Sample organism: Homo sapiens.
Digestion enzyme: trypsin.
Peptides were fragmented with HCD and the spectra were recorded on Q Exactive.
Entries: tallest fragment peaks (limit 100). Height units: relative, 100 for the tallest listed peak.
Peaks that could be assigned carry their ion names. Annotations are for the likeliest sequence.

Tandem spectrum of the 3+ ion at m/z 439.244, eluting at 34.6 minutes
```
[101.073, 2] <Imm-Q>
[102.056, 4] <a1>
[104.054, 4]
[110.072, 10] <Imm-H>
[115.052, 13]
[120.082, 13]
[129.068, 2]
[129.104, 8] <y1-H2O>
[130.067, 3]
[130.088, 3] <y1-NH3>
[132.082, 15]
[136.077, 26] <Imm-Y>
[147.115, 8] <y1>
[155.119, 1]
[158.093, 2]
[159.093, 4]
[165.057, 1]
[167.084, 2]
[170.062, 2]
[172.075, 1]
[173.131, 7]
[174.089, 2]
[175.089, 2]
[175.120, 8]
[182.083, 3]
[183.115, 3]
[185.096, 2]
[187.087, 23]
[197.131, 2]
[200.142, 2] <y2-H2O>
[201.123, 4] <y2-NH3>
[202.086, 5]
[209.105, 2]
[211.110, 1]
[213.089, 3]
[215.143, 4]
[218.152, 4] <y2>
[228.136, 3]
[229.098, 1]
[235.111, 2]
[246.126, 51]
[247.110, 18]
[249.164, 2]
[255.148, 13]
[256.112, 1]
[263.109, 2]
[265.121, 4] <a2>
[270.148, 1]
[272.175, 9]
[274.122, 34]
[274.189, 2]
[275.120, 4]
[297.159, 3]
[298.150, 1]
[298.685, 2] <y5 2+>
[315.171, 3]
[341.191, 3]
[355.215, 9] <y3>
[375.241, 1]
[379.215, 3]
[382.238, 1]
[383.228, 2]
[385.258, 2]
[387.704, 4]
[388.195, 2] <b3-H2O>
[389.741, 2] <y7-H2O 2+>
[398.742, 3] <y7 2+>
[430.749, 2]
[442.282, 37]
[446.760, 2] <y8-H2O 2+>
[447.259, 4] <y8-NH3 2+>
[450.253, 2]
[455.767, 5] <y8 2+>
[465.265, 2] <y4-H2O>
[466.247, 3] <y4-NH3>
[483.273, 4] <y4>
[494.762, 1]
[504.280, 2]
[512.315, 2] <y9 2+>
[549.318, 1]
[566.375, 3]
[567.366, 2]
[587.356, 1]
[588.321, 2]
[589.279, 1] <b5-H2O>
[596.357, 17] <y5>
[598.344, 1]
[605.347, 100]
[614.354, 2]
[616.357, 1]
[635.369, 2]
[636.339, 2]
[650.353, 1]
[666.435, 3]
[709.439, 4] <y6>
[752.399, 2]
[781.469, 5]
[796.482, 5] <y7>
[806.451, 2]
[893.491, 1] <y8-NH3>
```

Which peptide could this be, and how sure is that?
EYLNSILQHAK (confidence 0.99)

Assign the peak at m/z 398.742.
mz=398.742; ion=y7 2+; description=the last 7 residues (SILQHAK), charge 2+

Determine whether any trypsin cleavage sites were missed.
No missed cleavages.

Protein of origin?
SWI/SNF-related matrix-associated actin-dependent regulator of chromatin subfamily A member 2 (SMARCA2, P51531), residues 450 to 460 (other genes whose proteins hold it: 1).

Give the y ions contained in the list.
y1, y2, y3, y4, y5, y6, y7, y8 and y9.